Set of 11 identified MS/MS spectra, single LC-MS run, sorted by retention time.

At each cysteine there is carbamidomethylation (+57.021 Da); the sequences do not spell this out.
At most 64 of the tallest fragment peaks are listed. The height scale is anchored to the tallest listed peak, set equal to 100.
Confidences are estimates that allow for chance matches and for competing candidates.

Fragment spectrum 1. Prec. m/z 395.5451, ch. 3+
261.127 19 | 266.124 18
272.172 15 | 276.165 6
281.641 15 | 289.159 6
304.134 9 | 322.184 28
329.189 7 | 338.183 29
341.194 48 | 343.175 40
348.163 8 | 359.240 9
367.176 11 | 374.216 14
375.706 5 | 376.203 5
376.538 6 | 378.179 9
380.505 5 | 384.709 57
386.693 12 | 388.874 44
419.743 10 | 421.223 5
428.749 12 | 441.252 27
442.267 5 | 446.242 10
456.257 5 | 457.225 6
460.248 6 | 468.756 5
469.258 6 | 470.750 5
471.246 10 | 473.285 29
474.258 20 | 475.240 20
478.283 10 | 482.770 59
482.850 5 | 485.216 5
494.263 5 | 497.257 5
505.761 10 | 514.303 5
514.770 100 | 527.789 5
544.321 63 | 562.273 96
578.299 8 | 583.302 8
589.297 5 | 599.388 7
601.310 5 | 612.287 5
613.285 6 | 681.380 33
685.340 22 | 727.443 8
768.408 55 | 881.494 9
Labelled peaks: 261.13 (int M[Oxidation]L) | 304.13 (b3) | 338.18 (int LSH) | 341.19 (y6++) | 359.24 (y3) | 375.71 (y7-H2O++) | 376.54 (y10+++) | 384.71 (y7++) | 441.25 (y8++) | 456.26 (y4-NH3) | 473.29 (y4) | 482.77 (y9-CH4SO++) | 485.22 (int M[Oxidation]LSH) | 505.76 (b10++) | 514.77 (y9++) | 544.32 (y5) | 681.38 (y6) | 768.41 (y7) | 881.49 (y8)
Rank 1: GVM[Oxidation]LSHANIAR [0.99]

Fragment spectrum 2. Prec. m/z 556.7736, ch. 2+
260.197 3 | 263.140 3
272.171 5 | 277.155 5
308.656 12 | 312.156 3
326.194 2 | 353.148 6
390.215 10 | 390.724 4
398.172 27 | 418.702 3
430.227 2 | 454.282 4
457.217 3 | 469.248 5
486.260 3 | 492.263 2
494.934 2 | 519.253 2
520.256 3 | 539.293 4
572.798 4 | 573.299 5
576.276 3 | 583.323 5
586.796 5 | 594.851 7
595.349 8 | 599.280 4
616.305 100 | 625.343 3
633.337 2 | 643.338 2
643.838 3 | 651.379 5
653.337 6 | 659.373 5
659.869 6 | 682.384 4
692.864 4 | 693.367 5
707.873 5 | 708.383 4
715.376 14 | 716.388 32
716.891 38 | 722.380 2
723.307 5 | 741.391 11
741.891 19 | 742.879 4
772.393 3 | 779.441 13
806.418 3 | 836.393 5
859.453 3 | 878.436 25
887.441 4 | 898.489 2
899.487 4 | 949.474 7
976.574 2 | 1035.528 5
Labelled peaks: 263.14 (int YV) | 308.66 (y5++) | 390.22 (y3) | 398.17 (b3) | 519.25 (y4) | 599.28 (y5-NH3) | 616.31 (y5) | 715.38 (y6) | 878.44 (y7) | 949.47 (y8)
Rank 1: YAYVPETNR [0.99]

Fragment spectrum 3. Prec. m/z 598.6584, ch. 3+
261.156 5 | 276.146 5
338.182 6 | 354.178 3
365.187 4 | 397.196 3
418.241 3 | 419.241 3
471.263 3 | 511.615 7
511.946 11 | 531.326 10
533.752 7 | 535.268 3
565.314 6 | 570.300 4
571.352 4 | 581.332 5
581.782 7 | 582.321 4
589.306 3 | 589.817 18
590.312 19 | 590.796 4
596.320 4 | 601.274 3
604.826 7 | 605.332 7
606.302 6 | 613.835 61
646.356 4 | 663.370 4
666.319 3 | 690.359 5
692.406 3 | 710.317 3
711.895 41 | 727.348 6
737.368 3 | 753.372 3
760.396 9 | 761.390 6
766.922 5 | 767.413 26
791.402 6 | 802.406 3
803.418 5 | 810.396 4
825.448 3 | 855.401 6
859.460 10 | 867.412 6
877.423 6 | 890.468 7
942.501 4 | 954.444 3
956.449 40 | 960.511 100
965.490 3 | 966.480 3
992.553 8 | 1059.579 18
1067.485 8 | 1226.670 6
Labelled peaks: 338.18 (y2) | 354.18 (b4-H2O) | 565.31 (y10++) | 604.83 (y11-H2O++) | 605.33 (y11-NH3++) | 613.84 (y11++) | 663.37 (y12++) | 692.41 (y6) | 711.90 (y13++) | 766.92 (y14-H2O++) | 767.41 (y14-NH3++) | 802.41 (b8) | 825.45 (y15++) | 956.45 (b10-H2O) | 992.55 (y9) | 1226.67 (y11)
Rank 1: GSVQPVPHGDKGALLYR [0.99]
Further peaks fit a co-eluting peptide: HVTVNDLSVGR (2+, m/z 598.82): 418.24 (y4) | 531.33 (y5) | 646.36 (y6) | 666.32 (b6) | 760.40 (y7) | 859.46 (y8) | 960.51 (y9) | 1059.58 (y10)

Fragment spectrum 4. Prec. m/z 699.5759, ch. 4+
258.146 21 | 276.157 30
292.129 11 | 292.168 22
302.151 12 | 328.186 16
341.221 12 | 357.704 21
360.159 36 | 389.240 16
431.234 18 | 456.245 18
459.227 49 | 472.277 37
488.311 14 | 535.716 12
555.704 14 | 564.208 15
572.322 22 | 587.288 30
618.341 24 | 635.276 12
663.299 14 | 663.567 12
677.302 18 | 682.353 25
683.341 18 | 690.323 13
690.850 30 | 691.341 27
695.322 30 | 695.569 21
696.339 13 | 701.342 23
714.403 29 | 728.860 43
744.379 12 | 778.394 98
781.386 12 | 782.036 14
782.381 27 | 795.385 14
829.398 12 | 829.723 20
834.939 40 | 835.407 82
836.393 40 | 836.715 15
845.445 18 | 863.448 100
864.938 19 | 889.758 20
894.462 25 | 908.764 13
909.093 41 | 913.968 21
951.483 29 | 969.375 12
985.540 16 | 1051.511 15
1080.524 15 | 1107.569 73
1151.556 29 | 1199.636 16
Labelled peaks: 258.15 (y2-H2O) | 276.16 (y2) | 292.13 (b3) | 341.22 (int LVQ) | 357.70 (y6++) | 389.24 (y3) | 488.31 (y4) | 555.70 (b10-NH3++) | 564.21 (b10++) | 695.32 (prec-NH3++++) | 695.57 (prec-NH3++++ iso1) | 714.40 (y6) | 728.86 (y12++) | 778.39 (y13++) | 782.04 (y20+++) | 834.94 (y14++) | 835.41 (y21+++) | 845.45 (y7) | 863.45 (y15++) | 889.76 (y22+++) | 908.76 (y23+++) | 909.09 (y23+++ iso1) | 913.97 (y16++)
Rank 1: AGYCDKCNTGLVQRPDDMPEVIEK [0.99]

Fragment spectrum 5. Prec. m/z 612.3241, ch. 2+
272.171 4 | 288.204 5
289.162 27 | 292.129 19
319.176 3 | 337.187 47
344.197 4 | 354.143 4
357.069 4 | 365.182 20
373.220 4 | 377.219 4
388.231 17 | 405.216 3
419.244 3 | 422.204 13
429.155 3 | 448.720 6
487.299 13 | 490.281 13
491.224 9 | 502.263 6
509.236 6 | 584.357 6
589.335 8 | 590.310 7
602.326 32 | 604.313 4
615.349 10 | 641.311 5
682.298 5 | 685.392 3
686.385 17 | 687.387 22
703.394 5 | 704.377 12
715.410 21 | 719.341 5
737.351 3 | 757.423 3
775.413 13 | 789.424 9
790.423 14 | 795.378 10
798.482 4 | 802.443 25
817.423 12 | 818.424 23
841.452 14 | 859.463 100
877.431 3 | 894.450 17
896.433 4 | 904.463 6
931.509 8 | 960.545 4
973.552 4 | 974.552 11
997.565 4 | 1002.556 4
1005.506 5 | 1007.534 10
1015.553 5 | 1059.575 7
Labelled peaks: 289.16 (y3) | 337.19 (a4) | 365.18 (b4) | 388.23 (y4) | 422.20 (b5) | 487.30 (y5) | 491.22 (b6-H2O) | 509.24 (b6) | 602.33 (y6) | 604.31 (b7-H2O) | 715.41 (y7) | 719.34 (b8-H2O) | 737.35 (b8) | 802.44 (y8) | 841.45 (y9-H2O) | 859.46 (y9) | 1015.55 (y11)
Rank 1: [Gln->pyro-Glu]-QPGVGSIDVVGGR [0.99]
Further peaks fit a co-eluting peptide: YGALMALETPR (2+, m/z 611.32): 272.17 (y2) | 292.13 (b3) | 373.22 (y3) | 405.22 (b4) | 502.26 (y4) | 615.35 (y5) | 686.39 (y6) | 817.42 (y7)

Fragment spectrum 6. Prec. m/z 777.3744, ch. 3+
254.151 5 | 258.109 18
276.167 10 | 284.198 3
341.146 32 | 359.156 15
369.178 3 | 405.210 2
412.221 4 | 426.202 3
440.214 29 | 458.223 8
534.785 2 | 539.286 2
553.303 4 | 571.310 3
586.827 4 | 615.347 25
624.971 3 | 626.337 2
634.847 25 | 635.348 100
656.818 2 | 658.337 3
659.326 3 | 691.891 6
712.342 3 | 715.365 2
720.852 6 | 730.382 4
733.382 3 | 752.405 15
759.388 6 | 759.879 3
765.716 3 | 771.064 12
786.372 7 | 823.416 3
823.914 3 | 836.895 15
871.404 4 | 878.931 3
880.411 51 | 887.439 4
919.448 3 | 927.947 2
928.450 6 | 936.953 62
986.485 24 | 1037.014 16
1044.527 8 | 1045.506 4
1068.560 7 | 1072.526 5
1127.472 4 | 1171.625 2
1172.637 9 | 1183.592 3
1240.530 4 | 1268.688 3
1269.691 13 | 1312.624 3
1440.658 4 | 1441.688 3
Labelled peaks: 258.11 (b3) | 276.17 (y2) | 341.15 (b4-H2O) | 359.16 (b4) | 405.21 (y3) | 440.21 (b5-H2O) | 458.22 (b5) | 534.79 (y9++) | 553.30 (b6-H2O) | 571.31 (b6) | 615.35 (y5) | 656.82 (y11++) | 658.34 (b7) | 712.34 (y12-NH3++) | 720.85 (y12++) | 752.41 (y6) | 759.39 (b8) | 786.37 (y13++) | 836.90 (y14++) | 871.40 (y15-H2O++) | 880.41 (y15++) | 927.95 (y16-H2O++) | 936.95 (y16++) | 986.49 (y17++) | 1037.01 (y18++) | 1068.56 (y9) | 1072.53 (y19++) | 1183.59 (y10) | 1312.62 (y11)
Rank 1: DAATVISTMQEDMGKHPIETR [0.99]

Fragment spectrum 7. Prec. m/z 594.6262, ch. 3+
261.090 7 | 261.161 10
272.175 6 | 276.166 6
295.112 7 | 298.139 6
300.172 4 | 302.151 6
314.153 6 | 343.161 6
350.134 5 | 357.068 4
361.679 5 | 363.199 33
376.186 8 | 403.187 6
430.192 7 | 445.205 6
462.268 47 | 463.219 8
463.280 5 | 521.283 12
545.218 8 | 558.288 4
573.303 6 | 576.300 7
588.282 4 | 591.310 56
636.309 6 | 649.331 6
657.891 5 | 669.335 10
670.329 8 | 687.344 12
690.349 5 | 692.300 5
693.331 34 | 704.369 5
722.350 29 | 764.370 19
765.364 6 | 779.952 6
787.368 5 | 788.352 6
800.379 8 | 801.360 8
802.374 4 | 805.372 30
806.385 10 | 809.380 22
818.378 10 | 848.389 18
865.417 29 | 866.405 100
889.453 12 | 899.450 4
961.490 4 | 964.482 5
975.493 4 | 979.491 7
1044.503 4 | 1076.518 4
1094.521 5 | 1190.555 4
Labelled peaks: 521.28 (y4) | 588.28 (b5) | 636.31 (y5) | 669.34 (b6-H2O) | 687.34 (b6) | 693.33 (y6) | 764.37 (y7) | 800.38 (b7-H2O) | 801.36 (b7-NH3) | 818.38 (b7) | 848.39 (y8-NH3) | 865.42 (y8) | 899.45 (b8-H2O) | 964.48 (y9)
Rank 1: QNTPFVMVTAGDAFQR [0.99]

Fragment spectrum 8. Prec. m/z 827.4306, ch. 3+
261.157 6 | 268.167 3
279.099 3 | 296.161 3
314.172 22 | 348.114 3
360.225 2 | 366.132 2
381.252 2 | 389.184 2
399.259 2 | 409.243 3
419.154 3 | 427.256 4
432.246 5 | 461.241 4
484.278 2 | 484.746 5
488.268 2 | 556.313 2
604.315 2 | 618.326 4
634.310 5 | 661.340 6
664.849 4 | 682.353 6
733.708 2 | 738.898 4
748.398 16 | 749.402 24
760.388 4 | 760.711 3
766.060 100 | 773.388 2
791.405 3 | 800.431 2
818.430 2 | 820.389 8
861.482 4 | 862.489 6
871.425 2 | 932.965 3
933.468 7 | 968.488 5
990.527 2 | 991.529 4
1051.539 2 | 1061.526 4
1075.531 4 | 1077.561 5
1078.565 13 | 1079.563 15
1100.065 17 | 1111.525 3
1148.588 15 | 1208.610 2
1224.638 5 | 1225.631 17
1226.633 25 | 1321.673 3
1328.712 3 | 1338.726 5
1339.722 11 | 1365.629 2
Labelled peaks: 432.25 (y4) | 634.31 (y6) | 664.85 (y12++) | 733.71 (y19+++) | 766.06 (y20+++) | 820.39 (y7) | 933.47 (y8) | 1051.54 (y18++) | 1061.53 (y9) | 1100.07 (y19++) | 1148.59 (y20++)
Rank 1: AIPPEVRPYEPGLQLWSDGLDK [0.90]

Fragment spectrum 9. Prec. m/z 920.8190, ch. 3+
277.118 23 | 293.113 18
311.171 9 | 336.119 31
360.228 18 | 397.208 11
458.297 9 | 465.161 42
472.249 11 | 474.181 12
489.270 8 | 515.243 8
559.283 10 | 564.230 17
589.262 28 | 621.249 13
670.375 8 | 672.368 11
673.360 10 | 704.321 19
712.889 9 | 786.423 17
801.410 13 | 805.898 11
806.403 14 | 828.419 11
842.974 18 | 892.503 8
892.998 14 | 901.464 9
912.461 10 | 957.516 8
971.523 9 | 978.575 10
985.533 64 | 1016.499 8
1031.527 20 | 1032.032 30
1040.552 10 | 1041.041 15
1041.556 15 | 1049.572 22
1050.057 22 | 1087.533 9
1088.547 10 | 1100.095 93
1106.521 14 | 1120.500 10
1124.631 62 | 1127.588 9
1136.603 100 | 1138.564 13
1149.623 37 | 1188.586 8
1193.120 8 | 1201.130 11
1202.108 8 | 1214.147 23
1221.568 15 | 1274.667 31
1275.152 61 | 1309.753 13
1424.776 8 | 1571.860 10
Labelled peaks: 360.23 (b3) | 397.21 (y3) | 489.27 (b4) | 673.36 (y5) | 805.90 (y14++) | 806.40 (y14++ iso1) | 901.46 (y7) | 1016.50 (y8) | 1031.53 (y18++) | 1032.03 (y18++ iso1) | 1087.53 (y9) | 1127.59 (y20-H2O++) | 1136.60 (y20++) | 1188.59 (y10) | 1201.13 (y21++) | 1274.67 (y22++)
Rank 1: LVFEPIPRPTPPDLTADDLYLYSK [0.90]
Further peaks fit a co-eluting peptide: DGYEVTQGEVLFDGKPLLELSPEAR (3+, m/z 921.47): 336.12 (b3) | 465.16 (b4) | 472.25 (y4) | 559.28 (y5) | 564.23 (b5) | 672.37 (y6) | 801.41 (y7) | 1124.63 (y10) | 1309.75 (y12) | 1424.78 (y13)

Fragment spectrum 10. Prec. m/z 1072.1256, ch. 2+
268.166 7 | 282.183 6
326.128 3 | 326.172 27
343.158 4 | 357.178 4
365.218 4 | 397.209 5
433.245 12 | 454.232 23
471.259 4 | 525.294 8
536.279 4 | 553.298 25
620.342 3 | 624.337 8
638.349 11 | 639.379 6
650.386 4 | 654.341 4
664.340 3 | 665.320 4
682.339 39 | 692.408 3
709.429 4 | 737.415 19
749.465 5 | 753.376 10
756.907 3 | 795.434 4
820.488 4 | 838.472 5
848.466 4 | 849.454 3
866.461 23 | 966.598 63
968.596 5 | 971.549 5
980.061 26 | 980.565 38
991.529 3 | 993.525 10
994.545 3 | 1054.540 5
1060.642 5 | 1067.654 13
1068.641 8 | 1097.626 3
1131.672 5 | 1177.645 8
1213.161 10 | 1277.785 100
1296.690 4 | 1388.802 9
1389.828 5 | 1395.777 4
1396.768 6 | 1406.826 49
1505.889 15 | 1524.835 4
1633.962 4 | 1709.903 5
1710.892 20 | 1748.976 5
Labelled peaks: 268.17 (int PAV) | 282.18 (b3) | 326.17 (int PLD) | 357.18 (int LDQ) | 365.22 (int PPAV) | 397.21 (int APLD) | 454.23 (int PLDQ) | 553.30 (int PLDQV) | 620.34 (b6-H2O) | 638.35 (b6) | 682.34 (int PLDQVE) | 737.42 (b7) | 838.47 (a8) | 866.46 (b8) | 966.60 (y10) | 971.55 (y19-NH3++) | 980.06 (y19++) | 980.57 (y19++ iso1) | 1067.65 (y11) | 1177.65 (b11) | 1277.79 (y13) | 1388.80 (y14-H2O) | 1406.83 (y14) | 1505.89 (y15) | 1524.84 (b15-NH3) | 1633.96 (y16) | 1748.98 (y17)
Rank 1: IAPLDQVEPLTPPAVTALVAK [0.90]

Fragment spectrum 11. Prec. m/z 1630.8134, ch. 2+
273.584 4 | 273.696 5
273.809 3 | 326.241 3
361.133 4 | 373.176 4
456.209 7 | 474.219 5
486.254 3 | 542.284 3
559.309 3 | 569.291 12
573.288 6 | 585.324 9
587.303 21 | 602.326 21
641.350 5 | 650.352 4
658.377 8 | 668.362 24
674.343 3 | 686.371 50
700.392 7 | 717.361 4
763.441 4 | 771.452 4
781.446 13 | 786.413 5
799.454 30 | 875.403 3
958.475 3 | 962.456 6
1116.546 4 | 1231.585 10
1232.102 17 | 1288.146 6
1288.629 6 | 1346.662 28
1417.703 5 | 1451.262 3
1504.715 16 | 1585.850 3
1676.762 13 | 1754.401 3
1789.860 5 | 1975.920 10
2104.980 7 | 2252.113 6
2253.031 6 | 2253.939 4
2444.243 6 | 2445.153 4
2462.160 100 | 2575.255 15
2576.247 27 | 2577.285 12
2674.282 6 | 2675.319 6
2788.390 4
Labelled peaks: 326.24 (int LLV) | 361.13 (b4) | 456.21 (b5-H2O) | 474.22 (b5) | 559.31 (a6) | 569.29 (b6-H2O) | 587.30 (b6) | 602.33 (y6) | 658.38 (a7) | 668.36 (b7-H2O) | 686.37 (b7) | 717.36 (y7) | 781.45 (b8-H2O) | 799.45 (b8) | 962.46 (y10) | 1231.59 (y25++) | 1288.15 (y26++) | 1346.66 (y14) | 1417.70 (y15) | 1504.72 (y16) | 1676.76 (y18) | 1789.86 (y19) | 1975.92 (y21) | 2104.98 (y22) | 2445.15 (y25-NH3) | 2462.16 (y25) | 2575.26 (y26) | 2576.25 (y26 iso1) | 2674.28 (y27)
Rank 1: TSGDLLVIPLFEGELGDSAPSSLSSADGALEGR [0.90]

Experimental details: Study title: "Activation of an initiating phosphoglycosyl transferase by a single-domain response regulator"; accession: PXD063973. The origin of the sample is Myxococcus xanthus DK 1622. Protein digestion was performed with trypsin. Acquisition: HCD on Orbitrap Exploris 480.